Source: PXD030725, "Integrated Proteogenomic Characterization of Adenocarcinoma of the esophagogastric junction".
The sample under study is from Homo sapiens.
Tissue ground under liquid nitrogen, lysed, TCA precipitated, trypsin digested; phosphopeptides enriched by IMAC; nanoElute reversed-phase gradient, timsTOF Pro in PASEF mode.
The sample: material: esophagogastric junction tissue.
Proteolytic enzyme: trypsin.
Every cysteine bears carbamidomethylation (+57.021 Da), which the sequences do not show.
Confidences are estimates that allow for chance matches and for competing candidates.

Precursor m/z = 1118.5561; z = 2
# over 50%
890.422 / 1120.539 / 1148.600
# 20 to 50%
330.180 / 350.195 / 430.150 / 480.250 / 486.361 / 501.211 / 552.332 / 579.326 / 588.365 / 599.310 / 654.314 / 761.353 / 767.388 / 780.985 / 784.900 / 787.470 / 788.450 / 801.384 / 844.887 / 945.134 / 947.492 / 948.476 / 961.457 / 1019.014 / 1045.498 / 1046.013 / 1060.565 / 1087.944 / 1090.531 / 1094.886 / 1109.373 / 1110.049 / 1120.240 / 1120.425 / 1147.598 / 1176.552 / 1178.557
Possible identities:
1) VTFADDQIAQSLCGEDLIIK - fairly high
Modifications: only the fixed ones
Molecular formula: C97H158N24O34S
Precursor mass error: -5.2 ppm
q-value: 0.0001
Precursor neutral mass: 2235.098 Da
Peptide ends: one end was not made by the enzyme
Stretches of unproven order: V1-I8, C13-D16, L17-K20
Fragment ions: 890.422 = b8 | 1110.049 = precursor-NH3^2 | 947.492 = y8 | 961.457 = b9 | 330.180 = b3-H2O | 1147.598 = y10 | 1176.552 = b11 | 1060.565 = y9 | 486.361 = y4